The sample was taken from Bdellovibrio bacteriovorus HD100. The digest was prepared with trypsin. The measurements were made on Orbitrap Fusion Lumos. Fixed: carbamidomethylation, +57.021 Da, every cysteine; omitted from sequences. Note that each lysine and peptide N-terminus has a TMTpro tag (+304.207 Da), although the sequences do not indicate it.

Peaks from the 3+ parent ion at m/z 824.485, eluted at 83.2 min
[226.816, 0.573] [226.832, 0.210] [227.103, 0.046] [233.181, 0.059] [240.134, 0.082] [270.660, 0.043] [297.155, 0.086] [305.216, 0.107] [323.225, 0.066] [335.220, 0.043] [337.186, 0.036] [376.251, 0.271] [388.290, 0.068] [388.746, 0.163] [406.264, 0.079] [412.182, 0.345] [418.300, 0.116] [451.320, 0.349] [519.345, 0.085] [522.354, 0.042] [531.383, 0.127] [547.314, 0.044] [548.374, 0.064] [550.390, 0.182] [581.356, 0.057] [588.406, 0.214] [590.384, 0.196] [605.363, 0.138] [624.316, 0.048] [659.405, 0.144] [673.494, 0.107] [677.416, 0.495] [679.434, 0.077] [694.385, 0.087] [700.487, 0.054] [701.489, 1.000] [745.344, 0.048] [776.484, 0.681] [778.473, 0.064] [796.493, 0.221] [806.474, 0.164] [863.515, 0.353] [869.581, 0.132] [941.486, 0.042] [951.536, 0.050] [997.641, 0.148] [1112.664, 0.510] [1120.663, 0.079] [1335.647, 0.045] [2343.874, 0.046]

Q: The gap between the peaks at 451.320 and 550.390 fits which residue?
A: Spacing 99.070 -> valine (V), residue mass 99.068.

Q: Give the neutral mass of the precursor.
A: M = (m/z − 1.00728) × 3 = 2470.433 Da.

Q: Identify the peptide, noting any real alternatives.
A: LLGLPAQDPAAGSLSPEVK (99%)

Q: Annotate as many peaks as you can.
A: 451.320 is y1+, 550.390 is y2+, 679.434 is y3+, 776.484 is y4+, 388.746 is y4++, 863.515 is y5+, 1120.663 is y8+, 418.300 is b1+, 531.383 is b2+, 588.406 is b3+, 701.489 is b4+, 869.581 is b6+, 997.641 is b7+, 1112.664 is b8+, 673.494 is a4+, 227.103 is int PE, 240.134 is int PAA, 297.155 is int PAQ, 412.182 is int PAQD, 305.216 is intact tag